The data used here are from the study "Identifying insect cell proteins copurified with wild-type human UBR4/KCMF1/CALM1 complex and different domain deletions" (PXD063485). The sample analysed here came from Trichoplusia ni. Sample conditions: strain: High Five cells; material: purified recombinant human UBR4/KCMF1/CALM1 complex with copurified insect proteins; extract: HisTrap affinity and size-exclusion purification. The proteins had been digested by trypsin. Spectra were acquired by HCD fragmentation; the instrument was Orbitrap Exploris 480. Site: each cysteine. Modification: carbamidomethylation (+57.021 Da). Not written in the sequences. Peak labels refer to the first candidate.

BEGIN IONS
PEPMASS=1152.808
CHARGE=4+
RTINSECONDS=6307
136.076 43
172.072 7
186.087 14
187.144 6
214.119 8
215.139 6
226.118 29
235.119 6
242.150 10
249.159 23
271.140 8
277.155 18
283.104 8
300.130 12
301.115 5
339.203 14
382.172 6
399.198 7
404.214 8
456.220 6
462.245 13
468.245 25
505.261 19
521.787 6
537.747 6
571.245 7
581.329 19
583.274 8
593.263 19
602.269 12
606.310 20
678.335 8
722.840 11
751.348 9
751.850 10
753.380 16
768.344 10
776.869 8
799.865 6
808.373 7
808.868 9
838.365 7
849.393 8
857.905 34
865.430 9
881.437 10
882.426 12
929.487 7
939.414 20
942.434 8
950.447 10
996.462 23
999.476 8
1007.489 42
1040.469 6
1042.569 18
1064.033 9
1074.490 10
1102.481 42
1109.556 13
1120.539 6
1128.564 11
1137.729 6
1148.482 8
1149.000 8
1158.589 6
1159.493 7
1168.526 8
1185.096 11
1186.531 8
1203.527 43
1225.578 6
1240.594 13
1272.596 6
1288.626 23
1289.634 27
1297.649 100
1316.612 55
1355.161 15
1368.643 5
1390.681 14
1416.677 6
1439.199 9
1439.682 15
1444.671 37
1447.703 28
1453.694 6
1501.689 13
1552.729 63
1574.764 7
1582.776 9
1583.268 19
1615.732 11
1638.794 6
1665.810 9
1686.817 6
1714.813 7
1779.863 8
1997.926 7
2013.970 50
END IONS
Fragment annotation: 404.21 y3 +QEK, 505.26 y4 +T, 606.31 y5 +T, 753.38 y6 +F, 882.43 y7 +E, 996.46 y8 +N, 1109.56 y9 +I, 1240.59 y10 +M, 1368.64 y11 +Q, 1552.73 y13 +PS, 776.87 y13++, 1665.81 y14 +L, 1779.86 y15 +N, 2013.97 y17 +PH, 1007.49 y17++, 1064.03 y18++ +I, 1185.10 y20++ +IE, 1297.65 y22++ +PQ, 865.43 y22+++, 1355.16 y23++ +D, 1390.68 y24++ +A, 1447.70 y25++ +N, 1582.78 y28++ +GNV, 277.16 b2 +YL, 678.34 b5 +MNR, 838.37 b6 +C, 939.41 b7 +T, 1102.48 b8 +Y, 1203.53 b9 +T, 602.27 b9++, 1316.61 b10 +L, 1444.67 b11 +Q, 722.84 b11++, 1501.69 b12 +G, 751.35 b12++, 1615.73 b13 +N, 808.37 b13++, 1714.81 b14 +V, 857.91 b14++, 950.45 b16++ +NA, 881.44 y15-H2O++, 1439.20 y25-NH3++, 593.26 b9-H2O++, 799.87 b13-NH3++, 849.39 b14-NH3++, 249.16 a2, 1074.49 a8, 1416.68 a11, 1686.82 a14, 172.07 int GN, 186.09 int QG, 187.14 int TL-CO, 214.12 int NV, 215.14 int TL, 226.12 int PQ, 235.12 int PH, 242.15 int LQ, 271.14 int GNV, 300.13 int QGN, 301.12 int NAD, 339.20 int PQI, 399.20 int QGNV, 462.25 int IPHN, 468.25 int PQIE, 581.33 int PQIEI, 136.08 imm Y, 751.85 b12++ isotope, 808.87 b13++ isotope, 1583.27 y28++ isotope
Shortlist:
#1 YLMNRCTYTLQGNVNADPQIEIPHNLPSQMINEFTTQEK (99%)
Mods: only the fixed ones
Calculated mass: 4607.1883 Da
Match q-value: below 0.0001
From protein: Ankyrin repeat domain-containing protein 11 isoform X1 (LOC113494010, A0A7E5VHW3)
Protein's organism: Trichoplusia ni
Order taken from the database: Y1-L2, M3-R5, P18-Q19, I20-E21, P23-H24, P27-S28, Q37-K39